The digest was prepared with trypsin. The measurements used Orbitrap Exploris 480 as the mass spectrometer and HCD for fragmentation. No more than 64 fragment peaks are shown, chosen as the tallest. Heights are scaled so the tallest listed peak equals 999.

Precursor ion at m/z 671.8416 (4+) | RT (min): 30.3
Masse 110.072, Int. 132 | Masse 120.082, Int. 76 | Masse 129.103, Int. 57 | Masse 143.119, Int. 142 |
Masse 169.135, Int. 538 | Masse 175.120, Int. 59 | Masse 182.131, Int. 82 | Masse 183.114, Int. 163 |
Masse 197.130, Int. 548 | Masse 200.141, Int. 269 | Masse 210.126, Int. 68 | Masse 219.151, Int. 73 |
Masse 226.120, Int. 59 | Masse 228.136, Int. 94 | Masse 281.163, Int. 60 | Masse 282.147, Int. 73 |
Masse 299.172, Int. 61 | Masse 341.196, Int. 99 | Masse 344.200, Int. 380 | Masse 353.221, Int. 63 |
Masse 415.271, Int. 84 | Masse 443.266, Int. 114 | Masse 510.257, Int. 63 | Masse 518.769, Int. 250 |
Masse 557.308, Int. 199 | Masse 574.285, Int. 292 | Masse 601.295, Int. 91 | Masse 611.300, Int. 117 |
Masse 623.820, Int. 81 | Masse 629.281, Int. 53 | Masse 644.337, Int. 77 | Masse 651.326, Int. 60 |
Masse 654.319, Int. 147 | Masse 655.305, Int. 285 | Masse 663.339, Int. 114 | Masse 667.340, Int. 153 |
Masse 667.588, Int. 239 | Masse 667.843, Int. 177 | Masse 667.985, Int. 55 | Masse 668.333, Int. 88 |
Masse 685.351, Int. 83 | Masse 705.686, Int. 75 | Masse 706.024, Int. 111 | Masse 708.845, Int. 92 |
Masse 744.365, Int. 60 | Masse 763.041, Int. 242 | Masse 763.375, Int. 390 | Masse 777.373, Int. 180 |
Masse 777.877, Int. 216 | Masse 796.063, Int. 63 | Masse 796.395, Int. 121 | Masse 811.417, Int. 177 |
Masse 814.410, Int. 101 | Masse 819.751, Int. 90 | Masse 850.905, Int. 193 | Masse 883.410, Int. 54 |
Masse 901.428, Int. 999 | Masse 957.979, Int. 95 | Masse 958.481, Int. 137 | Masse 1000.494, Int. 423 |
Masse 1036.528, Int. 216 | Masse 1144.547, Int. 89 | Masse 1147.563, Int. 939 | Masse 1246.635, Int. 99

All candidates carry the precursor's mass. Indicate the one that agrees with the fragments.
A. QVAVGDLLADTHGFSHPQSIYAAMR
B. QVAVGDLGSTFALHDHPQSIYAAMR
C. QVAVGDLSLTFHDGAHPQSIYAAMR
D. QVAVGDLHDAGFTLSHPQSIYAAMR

The peptide is QVAVGDLSLTFHDGAHPQSIYAAMR (C). Compare the matched b and y ions: 13 for A, 13 for B, 20 for C and 13 for D.

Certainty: 99%
Labelled peaks:
- 110.072: immonium H
- 120.082: immonium F
- 175.120: y1
- 200.141: a2
- 210.126: b2-H2O
- 226.120: int PQ
- 228.136: b2
- 281.163: b3-H2O
- 282.147: b3-NH3
- 299.172: b3
- 510.257: y9-NH3²⁺
- 518.769: y9²⁺
- 601.295: y16³⁺
- 611.300: y5
- 651.326: y12²⁺
- 654.319: b19³⁺
- 667.340: p-H2O⁴⁺
- 667.588: p-NH3⁴⁺
- 667.843: p-NH3⁴⁺ isotope
- 667.985: y18³⁺
- 705.686: y19³⁺
- 706.024: y19³⁺ isotope
- 708.845: y13²⁺
- 763.041: y21³⁺
- 763.375: y21³⁺ isotope
- 777.373: y14²⁺
- 777.877: y14²⁺ isotope
- 796.063: y22³⁺
- 796.395: y22³⁺ isotope
- 811.417: y7
- 819.751: y23³⁺
- 850.905: y15²⁺
- 901.428: y16²⁺
- 957.979: y17²⁺
- 958.481: y17²⁺ isotope
- 1036.528: y9